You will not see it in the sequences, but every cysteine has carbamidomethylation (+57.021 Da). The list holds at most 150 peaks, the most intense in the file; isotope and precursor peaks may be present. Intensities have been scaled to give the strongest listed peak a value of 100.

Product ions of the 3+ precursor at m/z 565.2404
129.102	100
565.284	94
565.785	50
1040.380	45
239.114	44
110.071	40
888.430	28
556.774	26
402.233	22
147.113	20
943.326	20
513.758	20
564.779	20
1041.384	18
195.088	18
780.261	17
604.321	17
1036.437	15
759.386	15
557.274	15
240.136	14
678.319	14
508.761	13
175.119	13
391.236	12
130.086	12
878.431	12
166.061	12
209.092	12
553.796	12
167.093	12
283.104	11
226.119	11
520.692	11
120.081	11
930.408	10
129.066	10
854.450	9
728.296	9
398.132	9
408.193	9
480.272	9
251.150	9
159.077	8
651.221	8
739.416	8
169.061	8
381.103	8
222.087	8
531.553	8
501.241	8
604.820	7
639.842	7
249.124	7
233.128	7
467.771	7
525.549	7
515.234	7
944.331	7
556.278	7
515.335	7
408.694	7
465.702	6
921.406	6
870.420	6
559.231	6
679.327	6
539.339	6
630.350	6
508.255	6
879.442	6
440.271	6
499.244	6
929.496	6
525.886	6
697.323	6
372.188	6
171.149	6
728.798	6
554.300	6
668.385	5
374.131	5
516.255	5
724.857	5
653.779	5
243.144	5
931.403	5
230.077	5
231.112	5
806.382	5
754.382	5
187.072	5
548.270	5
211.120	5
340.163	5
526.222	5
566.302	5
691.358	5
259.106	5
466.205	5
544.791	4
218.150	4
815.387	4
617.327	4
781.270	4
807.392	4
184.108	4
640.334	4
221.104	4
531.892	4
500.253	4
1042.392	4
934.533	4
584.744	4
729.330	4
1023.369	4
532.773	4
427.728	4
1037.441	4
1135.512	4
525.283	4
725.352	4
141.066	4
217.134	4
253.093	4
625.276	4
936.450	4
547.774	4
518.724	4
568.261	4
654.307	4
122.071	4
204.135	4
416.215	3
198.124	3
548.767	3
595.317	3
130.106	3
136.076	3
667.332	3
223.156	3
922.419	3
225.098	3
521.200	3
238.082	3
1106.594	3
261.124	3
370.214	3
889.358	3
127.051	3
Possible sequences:
#1 AGGDSGNVDDDCERVK (0.90)
Modifications: only the fixed ones | Elemental formula: C64H104N22O30S | Explained intensity: 15% | Bonds covered: 9 of 15 | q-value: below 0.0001 | Precursor neutral mass: 1692.699 Da | Residues the ladder does not order: A1-G2, G3-S5, C12-V15
Assignments:
  129.066 b(2)
  129.102 y(1)-H2O
  130.086 y(1)-NH3
  130.106 y(1)-H2O iso1
  147.113 y(1)
  283.104 b(4)-H2O
  518.724 y(8)(2+)
  559.231 parent-H2O(3+)
  568.261 y(9)(2+)
  625.276 y(10)(2+)
  653.779 y(11)(2+)
  691.358 y(5)
  806.382 y(6)
  807.392 y(6) iso1
  921.406 y(7)
  1036.437 y(8)
  1037.441 y(8) iso1
  1135.512 y(9)

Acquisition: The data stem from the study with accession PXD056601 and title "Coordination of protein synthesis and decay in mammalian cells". The specimen is from Mus musculus. Protease for the digest: trypsin. The measurements used Orbitrap Exploris 480 as the mass spectrometer and HCD for fragmentation.